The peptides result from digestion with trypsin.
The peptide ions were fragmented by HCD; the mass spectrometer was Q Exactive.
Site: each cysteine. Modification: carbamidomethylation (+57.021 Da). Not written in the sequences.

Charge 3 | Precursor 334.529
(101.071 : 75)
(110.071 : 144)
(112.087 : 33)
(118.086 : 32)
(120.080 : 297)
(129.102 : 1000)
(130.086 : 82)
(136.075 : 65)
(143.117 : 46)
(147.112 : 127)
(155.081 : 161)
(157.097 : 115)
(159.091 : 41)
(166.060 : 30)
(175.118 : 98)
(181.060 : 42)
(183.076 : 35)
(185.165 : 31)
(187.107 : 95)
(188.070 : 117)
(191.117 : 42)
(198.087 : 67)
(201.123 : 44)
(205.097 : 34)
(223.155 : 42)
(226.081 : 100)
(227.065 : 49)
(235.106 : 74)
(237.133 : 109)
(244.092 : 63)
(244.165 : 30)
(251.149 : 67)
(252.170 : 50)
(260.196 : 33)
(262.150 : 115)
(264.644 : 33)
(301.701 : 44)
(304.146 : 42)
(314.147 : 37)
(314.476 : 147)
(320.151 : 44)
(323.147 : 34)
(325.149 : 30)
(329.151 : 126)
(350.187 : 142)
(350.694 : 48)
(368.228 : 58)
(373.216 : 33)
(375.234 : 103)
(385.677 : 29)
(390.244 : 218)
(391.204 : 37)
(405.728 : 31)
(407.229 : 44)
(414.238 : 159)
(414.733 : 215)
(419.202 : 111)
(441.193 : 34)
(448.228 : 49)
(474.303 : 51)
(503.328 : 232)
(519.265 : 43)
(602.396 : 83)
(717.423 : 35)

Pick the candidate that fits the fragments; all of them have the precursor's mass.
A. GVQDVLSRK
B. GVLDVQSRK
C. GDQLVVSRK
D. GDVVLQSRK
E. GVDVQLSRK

A
Counting the matched b and y ions gives 8 for A, 3 for B, 2 for C, 2 for D and 5 for E.

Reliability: almost certain, 99%
Fragment assignments:
a2 129.10
y4 503.33
y3 390.24
y7-NH3++ 414.73
y7-H2O++ 414.24
y1 147.11
b2 157.10
y5 602.40
y1-NH3 130.09
imm(Q) 101.07
int. QD 244.09
y4++ 252.17
int. LS 201.12
y5++ 301.70
y6 717.42
imm(R-NH3) 112.09
y3-NH3 373.22